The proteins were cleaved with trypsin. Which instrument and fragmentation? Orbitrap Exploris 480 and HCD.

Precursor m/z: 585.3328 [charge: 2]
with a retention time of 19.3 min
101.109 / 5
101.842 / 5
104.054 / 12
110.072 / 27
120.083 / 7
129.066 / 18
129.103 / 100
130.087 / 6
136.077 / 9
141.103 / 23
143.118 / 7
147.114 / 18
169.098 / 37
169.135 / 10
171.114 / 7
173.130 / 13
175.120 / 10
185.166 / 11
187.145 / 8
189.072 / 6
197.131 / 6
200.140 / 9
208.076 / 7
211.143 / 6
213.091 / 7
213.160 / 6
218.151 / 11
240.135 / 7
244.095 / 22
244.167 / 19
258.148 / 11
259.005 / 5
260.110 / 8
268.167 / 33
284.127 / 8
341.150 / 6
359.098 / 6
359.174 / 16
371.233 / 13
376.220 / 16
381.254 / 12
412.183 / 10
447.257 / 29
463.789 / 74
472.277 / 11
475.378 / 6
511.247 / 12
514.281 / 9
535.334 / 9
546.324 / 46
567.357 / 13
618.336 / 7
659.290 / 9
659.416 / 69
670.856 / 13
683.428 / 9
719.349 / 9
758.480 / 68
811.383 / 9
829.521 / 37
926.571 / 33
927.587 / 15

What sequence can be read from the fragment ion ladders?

With m/z 585.3328 and charge 2+, the precursor has a neutral mass of 1168.651 Da.

y series read C-terminus first; origin at water plus a proton (19.018):
y1 147.114: +128.096 = K
y2 218.151: +71.037 = A
y4 376.220: +158.069 = tentatively A + S, or G + T, order unknown
y5 447.257: +71.037 = A
y6 546.324: +99.067 = V
y7 659.416: +113.092 = L/I
y8 758.480: +99.064 = V
y9 829.521: +71.041 = A
y10 926.571: +97.050 = P
Interval from the last y ion to the full peptide (MH+): 243.09 = tentatively D + Q, or E + N, or G + W, order unknown

b-ion series, N-terminus onward, starting at 1.007 (a proton):
b ion 129.066: +128.059 = tentatively Q, or A + G, order unknown
b ion 244.095: +115.029 = D
b ion 341.150: +97.055 = P
b ion 412.183: +71.033 = A
b ion 511.247: +99.064 = V

From these steps alone: [128.059 Da]DPAVLVA[158.069 Da]AK. Read L as L or I.

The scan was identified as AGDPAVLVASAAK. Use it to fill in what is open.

- AG: calculated 128.059, observed 128.059
- SA: calculated 158.069, observed 158.069
Peptide mass: 1168.645 Da (calculated).

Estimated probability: 99%
What each peak is:
y1-H2O+ 129.103
y10++ 463.789
y7+ 659.416
y8+ 758.480
y6+ 546.324
internal PA 169.098
y9+ 829.521
y10+ 926.571
internal PAV 268.167
y5+ 447.257
internal PA-CO 141.103
b3+ 244.095
y1+ 147.114
b2+ 129.066
y4+ 376.220
y8-NH3++ 371.233
internal PAVL 381.254
b6+ 511.247
internal VAS 258.148
internal VL-CO 185.166
y2+ 218.151
b5+ 412.183
y2-H2O+ 200.140
internal DPA 284.127
internal AV 171.114
internal AV-CO 143.118
internal VAS-H2O 240.135
y1-NH3+ 130.087
internal VL 213.160
b4+ 341.150
Imm-K 101.109